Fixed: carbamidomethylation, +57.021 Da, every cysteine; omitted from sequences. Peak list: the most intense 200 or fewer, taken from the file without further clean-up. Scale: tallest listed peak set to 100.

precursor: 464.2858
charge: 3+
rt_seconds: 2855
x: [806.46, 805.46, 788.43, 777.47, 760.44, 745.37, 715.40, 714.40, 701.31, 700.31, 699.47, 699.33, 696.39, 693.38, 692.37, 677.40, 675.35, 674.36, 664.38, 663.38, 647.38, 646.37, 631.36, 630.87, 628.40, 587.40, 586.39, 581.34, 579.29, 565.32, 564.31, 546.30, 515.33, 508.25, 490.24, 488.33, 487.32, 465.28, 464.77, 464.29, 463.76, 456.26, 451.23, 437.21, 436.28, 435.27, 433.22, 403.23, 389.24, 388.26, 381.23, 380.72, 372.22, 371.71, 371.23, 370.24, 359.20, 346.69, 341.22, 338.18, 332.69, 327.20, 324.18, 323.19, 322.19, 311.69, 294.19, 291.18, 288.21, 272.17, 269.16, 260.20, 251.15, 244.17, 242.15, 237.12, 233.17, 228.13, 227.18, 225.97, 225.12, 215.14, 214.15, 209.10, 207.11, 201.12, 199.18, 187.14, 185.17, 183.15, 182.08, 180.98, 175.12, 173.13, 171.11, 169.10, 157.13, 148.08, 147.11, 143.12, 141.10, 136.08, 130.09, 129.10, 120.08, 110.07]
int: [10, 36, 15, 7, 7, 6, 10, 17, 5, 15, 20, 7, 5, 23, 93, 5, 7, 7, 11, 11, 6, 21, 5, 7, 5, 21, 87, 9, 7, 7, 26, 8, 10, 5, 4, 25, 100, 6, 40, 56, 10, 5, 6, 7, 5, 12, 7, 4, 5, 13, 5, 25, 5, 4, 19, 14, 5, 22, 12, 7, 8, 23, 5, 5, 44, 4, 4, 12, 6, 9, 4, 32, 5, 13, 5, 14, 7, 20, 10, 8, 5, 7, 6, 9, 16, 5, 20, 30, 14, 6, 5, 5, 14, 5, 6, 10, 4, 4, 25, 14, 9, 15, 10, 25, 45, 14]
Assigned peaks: y1 (147.11), y2 (260.20), y3 (388.26), y4 (487.32), y4^2 (244.17), y5 (586.39), y6 (699.47), b3 (322.19), b4 (435.27), b5 (564.31), b6 (692.37), b6^2 (346.69), b7 (805.46), b7^2 (403.23), y1-H2O (129.10), y1-NH3 (130.09), y3-H2O (370.24), y3-NH3 (371.23), y11-NH3^2 (630.87), b5-H2O (546.30), b6-H2O (674.36), b6-NH3^2 (338.18), b7-NH3 (788.43), a2 (157.13), a6 (664.38), a7 (777.47), internal AH (209.10), internal QL-CO (214.15), internal VQ (228.13), internal QL (242.15), internal HL (251.15), internal VVQ (327.20), internal QLV (341.22), internal AHLE (451.23), internal HLEQ (508.25), immonium H (110.07), b3+i (323.19), b4+i (436.28), y4+i (488.33), b5+i (565.32), b6+i (693.38), b7+i (806.46)
Proposed peptides:
#1 LAHLEQLVVQLK (99%)
Mods: none
Formula: C64H111N17O17
Calculated monoisotopic mass: 1389.8344 Da
Precursor error: +0.9 ppm
Intensity explained: 55%
Measured neutral mass: 1389.836 Da

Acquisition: Species: Scophthalmus maximus. Experimental condition: material: liver lipid droplets; time: 48 hours post-injection; treatment: PBS injection (control). Proteolysis: trypsin. The mass spectrometer used was Q Exactive HF, with HCD as the fragmentation method.